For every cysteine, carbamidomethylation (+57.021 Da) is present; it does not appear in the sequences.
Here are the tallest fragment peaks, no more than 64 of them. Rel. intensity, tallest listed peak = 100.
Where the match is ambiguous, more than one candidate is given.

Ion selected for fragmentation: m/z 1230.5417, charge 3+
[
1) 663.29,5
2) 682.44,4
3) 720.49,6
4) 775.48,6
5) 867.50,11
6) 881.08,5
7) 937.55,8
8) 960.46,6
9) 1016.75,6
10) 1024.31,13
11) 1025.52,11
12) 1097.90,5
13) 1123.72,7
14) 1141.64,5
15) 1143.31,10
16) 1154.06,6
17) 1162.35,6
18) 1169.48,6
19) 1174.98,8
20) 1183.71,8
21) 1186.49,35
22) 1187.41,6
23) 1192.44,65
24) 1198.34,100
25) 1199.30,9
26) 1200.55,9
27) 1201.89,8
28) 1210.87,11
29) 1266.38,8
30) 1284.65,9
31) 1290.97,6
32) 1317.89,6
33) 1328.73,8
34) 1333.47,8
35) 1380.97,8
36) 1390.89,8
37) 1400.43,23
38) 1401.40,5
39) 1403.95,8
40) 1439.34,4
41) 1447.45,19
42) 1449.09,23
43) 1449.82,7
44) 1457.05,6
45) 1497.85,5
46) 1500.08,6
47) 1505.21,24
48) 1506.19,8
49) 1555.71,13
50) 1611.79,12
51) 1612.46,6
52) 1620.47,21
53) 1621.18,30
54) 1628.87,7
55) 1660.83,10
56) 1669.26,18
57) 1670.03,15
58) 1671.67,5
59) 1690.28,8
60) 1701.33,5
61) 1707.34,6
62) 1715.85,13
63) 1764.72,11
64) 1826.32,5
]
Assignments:
ion	m/z
y6	682.44
y9	937.55
y11	1123.72
y20++	1143.31
y25++	1449.09
y28++	1621.18
y29++	1669.26
b22++	1333.47
b30++	1715.85
y25-H3PO4++	1400.43
y31-H2O+++	1186.49
b6-NH3	663.29
b7-H2O	775.48
a15	1764.72
b11-H3PO4 or y31+++	1192.44
b20-H2O++ or b20-NH3++	1210.87
b28++ or y28-H2O++	1611.79
prec-H3PO4+++	1198.34
Peptide: NHTPMVINS(ph)DTDEEEEEEEEEVSAALTLAHLK (0.75); else NHTPMVINSDT(ph)DEEEEEEEEEVSAALTLAHLK (0.15)
Protein: Mediator of DNA damage checkpoint protein 1 (Mdc1, E9QK89)
Position in protein: 377-408

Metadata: Taxonomy: Mus musculus. Sample details: run type: fraction series; material: testis; extract: phosphopeptides, SCX-IMAC enrichment; fraction: 10. Peptides were produced with trypsin as the protease. Acquisition details: instrument LTQ Orbitrap, fragmentation CID. MS2 resolution: low (0.5 m/z tolerance).